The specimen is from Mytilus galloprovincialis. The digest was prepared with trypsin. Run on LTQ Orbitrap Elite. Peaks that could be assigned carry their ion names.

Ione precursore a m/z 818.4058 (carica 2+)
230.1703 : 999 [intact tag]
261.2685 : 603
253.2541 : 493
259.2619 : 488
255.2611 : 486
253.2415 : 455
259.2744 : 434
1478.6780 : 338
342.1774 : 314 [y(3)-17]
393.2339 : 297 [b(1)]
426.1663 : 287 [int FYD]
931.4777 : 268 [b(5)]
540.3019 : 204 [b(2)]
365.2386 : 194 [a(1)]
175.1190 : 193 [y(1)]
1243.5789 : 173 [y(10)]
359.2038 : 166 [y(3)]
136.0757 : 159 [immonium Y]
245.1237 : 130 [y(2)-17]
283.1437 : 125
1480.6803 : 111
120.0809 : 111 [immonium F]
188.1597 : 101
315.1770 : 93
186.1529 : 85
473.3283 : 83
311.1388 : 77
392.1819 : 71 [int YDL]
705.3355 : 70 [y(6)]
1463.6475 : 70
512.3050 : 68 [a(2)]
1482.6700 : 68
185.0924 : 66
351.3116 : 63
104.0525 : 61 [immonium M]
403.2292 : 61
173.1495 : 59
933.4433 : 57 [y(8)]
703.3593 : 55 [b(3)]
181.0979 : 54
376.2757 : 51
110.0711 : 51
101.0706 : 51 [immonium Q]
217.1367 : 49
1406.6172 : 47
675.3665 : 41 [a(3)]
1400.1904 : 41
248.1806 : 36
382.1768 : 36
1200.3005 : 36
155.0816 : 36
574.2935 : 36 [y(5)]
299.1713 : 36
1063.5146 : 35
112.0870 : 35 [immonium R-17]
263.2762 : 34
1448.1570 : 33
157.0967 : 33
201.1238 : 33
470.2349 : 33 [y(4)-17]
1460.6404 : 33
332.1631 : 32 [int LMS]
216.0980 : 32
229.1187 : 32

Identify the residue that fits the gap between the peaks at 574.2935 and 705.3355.
The step is 131.0420; methionine (M) has residue mass 131.0405 and matches it.

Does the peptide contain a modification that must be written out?
Yes. Present: a TMT 6/10/11-plex tag on the N-terminus.

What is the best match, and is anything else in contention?
[TMT6plex]-YFYDLMSQPSR (99%)

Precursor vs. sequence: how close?
The theoretical value, m/z 818.4056, yields a relative error of +0.3 ppm.

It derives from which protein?
Glutathione S-transferase (MGAL_10B053610, A0A8B6ELX0), residues 5 to 15.